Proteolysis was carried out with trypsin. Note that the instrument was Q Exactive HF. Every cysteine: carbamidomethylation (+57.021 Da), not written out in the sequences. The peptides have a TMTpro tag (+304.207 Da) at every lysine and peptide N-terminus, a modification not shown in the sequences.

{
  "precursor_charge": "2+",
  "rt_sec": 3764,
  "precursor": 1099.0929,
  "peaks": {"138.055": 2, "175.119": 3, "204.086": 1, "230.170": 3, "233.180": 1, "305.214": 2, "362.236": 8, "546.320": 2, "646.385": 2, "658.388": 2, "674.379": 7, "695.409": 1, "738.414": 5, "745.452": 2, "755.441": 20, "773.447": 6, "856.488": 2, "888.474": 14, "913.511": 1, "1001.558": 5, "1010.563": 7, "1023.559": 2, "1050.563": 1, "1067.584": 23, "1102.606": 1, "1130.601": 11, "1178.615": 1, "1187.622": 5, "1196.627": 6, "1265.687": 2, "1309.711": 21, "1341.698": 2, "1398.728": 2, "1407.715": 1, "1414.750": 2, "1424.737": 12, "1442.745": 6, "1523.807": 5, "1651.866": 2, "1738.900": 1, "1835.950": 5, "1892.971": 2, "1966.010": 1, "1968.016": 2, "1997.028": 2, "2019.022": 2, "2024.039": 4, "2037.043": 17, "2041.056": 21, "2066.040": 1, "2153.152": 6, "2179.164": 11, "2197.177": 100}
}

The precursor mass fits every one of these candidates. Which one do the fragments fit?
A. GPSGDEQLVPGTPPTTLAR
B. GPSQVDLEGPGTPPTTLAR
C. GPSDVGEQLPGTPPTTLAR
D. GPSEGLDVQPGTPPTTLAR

B, that is, GPSQVDLEGPGTPPTTLAR.

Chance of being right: 99%
Fragment annotation: precursor at 2197.177 | y11 at 1067.584 | y13 at 1309.711 | y7 at 755.441 | b6 at 888.474 | y14 at 1424.737 | b8 at 1130.601 | b1 at 362.236 | y10 at 1010.563 | b4 at 674.379 | y12 at 1196.627 | b12 at 1442.745 | b5 at 773.447 | y7-NH3 at 738.414 | b9 at 1187.622 | y18 at 1835.950 | y15 at 1523.807 | b7 at 1001.558 | y1 at 175.119 | b3 at 546.320 | cleaved tag at 305.214 | y16 at 1651.866 | a4 at 646.385 | y6 at 658.388 | a12 at 1414.750 | y8 at 856.488 | a5 at 745.452 | b11 at 1341.698 | y11-NH3 at 1050.563 | a8 at 1102.606 | y14-NH3 at 1407.715 | y12-H2O at 1178.615 | y17 at 1738.900 | y9 at 913.511